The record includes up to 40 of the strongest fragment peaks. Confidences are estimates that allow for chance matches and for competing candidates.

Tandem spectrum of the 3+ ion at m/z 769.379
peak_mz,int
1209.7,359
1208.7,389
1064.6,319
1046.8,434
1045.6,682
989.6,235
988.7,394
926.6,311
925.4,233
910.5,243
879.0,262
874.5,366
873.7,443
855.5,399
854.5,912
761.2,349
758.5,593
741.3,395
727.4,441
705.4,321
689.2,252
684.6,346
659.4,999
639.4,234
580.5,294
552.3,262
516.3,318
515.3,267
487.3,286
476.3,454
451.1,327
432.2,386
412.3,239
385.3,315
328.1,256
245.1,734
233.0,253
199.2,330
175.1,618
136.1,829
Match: ILSHQFGAPM[Oxidation]YGDDVATLQAR
Reliability: near certain, 99%
PTMs: oxidation on M10 | Molecular formula: C101H156N28O32S | Matched intensity: 51%
Matched peaks: 175.1 y1+; 487.3 y4+; 659.4 y6+; 758.5 y7+; 873.7 y8+; 988.7 y9+; 1045.6 y10+; 1208.7 y11+; 854.5 b8+; 476.3 b9++; 910.5 b17++; 199.2 a2+; 136.1 immonium Y; 855.5 b8+ 13C; 989.6 y9+ 13C; 1209.7 y11+ 13C

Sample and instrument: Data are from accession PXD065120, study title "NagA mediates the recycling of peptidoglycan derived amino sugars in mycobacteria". Biological source: Mycolicibacterium smegmatis. Cells grown in 7H9 to OD600 0.8, lysed by lysozyme, bead-beating and sonication; proteins run briefly on SDS-PAGE, in-gel trypsin digestion; nanoLC on Orbitrap Fusion, HCD, label-free. Sample conditions: material: whole cells; medium: Middlebrook 7H9; time: mid-exponential phase (OD600 0.8); genotype: wild type. Digestion of the proteins employed trypsin. Which instrument? Orbitrap Fusion. Fragment masses are of low resolution, good to about 0.5 m/z.